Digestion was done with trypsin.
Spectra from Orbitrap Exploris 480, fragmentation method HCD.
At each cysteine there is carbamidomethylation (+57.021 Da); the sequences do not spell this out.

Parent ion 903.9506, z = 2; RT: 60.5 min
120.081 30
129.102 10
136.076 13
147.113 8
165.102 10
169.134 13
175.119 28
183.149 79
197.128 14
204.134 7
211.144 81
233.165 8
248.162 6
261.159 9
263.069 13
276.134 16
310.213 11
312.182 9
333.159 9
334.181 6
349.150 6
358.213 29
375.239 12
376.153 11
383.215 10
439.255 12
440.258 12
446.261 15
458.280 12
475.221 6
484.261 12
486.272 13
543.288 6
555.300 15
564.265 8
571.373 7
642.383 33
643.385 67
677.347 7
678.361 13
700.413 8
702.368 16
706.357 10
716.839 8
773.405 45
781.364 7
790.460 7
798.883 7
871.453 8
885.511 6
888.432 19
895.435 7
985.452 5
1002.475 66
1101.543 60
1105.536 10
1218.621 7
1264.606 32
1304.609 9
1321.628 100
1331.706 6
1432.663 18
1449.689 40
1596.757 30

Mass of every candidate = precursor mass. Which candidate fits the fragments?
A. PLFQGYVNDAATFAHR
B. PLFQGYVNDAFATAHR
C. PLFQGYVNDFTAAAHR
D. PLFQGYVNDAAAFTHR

Choice B (PLFQGYVNDAFATAHR). Matched ions (b and y): 19 for A, 21 for B, 17 for C and 18 for D.

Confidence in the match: secure, 99%
Peak assignments:
1321.628: y12
211.144: b2
183.149: a2
1002.475: y9
1101.543: y10
773.405: y7
1449.689: y13
1264.606: y11
1596.757: y14
120.081: imm F
358.213: b3
175.119: y1
888.432: y8
1432.663: y13-NH3
702.368: y6
276.134: internal FQ
555.300: y5
136.076: imm Y
486.272: b4
678.361: a6
484.261: y4
383.215: y3
706.357: b6
1105.536: b10
1304.609: y12-NH3
261.159: internal LF
312.182: y2
716.839: y13-NH3²⁺
233.165: internal LF-CO
798.883: y14²⁺
895.435: parent-NH3²⁺
349.150: internal QGY
543.288: b5
985.452: y9-NH3